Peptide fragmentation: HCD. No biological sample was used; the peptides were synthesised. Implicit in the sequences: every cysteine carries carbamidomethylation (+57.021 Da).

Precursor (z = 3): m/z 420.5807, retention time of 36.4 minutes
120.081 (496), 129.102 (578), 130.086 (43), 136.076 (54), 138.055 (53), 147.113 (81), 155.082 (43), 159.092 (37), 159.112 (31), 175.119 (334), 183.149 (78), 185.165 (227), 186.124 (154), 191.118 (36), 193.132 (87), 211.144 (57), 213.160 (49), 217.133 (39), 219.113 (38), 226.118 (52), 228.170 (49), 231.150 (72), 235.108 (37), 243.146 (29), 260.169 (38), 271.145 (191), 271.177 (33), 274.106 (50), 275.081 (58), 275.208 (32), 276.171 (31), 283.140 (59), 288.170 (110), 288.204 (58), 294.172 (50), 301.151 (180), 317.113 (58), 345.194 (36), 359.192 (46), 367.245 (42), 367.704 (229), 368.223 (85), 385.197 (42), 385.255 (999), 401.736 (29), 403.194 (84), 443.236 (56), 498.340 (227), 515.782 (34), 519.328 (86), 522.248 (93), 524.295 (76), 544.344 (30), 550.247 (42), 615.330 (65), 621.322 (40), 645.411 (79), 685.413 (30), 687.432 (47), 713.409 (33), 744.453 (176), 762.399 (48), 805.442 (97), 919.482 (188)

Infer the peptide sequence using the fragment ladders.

The precursor at m/z 420.5807, charge 3+, has a neutral mass of 1258.720 Da.

From the C-terminus, the y series, with water plus one proton (19.018) as its origin:
y1 175.119: +156.101 = R
y2 288.204: +113.085 = L/I
y3 385.255: +97.051 = P
y4 498.340: +113.085 = L/I
y5 645.411: +147.071 = F
y6 805.442: +160.031 = C(+57.02)
y7 919.482: +114.040 = N
Spacing between the final y ion and MH+: 340.25 = an open gap

The b series goes from the N-terminus, and its starting value is a proton (1.007):
b2 213.160: +212.153 = possibly L/I + V
b? 615.330: +402.170 = an open gap
b? 762.399: +147.069 = F

Joining the ladders at b 213.160 and y 919.482: 128.09 = K

Partial sequence: (212.153 Da)KNCFLPLR. Read L as L or I.

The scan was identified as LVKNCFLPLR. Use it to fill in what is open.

LV weighs 212.152, for the gap of 212.153.
The whole peptide comes to 1258.722 Da, against 1258.720 measured.

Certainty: 0.99
Assignments:
120.081	Imm-F
175.119	y1
183.149	internal LP-28
185.165	a2
193.132	y3^2
211.144	internal LP
213.160	b2
228.170	internal VK
243.146	internal KN
271.177	y2-17
275.081	internal NC
288.204	y2
367.245	y3-18
385.255	y3
498.340	y4
515.782	y8-17^2
524.295	y8^2
550.247	internal KNCF
615.330	b5
645.411	y5
762.399	b6
805.442	y6
919.482	y7